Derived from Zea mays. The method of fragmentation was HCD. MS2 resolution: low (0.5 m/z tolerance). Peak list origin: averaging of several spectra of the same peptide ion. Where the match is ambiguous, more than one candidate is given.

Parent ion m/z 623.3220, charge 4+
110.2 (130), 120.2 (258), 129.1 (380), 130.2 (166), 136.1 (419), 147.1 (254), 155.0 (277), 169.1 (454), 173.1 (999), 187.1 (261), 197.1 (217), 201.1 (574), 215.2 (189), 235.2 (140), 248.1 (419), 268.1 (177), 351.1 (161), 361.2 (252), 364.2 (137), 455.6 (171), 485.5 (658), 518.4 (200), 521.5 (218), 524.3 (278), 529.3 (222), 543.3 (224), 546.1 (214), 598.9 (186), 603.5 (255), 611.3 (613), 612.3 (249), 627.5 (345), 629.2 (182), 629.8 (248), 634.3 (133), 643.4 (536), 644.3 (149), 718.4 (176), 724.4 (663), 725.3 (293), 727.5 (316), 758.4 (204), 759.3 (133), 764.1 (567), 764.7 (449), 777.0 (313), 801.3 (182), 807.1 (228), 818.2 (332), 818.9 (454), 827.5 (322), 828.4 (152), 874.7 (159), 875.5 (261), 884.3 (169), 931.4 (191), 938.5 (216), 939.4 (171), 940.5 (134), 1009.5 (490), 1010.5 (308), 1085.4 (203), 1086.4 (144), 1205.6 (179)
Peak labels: 147.1 y1 | 248.1 y2 | 361.2 y3 | 524.3 y4 | 611.3 y5 | 724.4 y6 | 938.5 y8 | 1009.5 y9 | 1205.6 y11 | 603.5 y11 2+ | 764.1 y20 3+ | 807.1 y21 3+ | 201.1 b2 | 643.4 b11 2+ | 777.0 b14 2+ | 518.4 b14 3+ | 827.5 b15 2+ | 884.3 b16 2+ | 627.5 b17 3+ | 129.1 y1-H2O | 634.3 b11-H2O 2+ | 173.1 a2 | 931.4 b17-H2O 2+ or y16 2+ | 136.1 immonium Y | 725.3 y6 iso1 | 1010.5 y9 iso1
Leading candidate: AEGEDKFHSFHPVATILSYLTK
P(correct): 0.98
Other contenders: none
Modified residues: none
Chemical formula: C115H172N28O34
Calculated monoisotopic mass: 2489.2591 Da
Explained intensity: 52%
Source protein: Inositol-3-phosphate synthase (Q9FPK7)
Protein positions: 447-468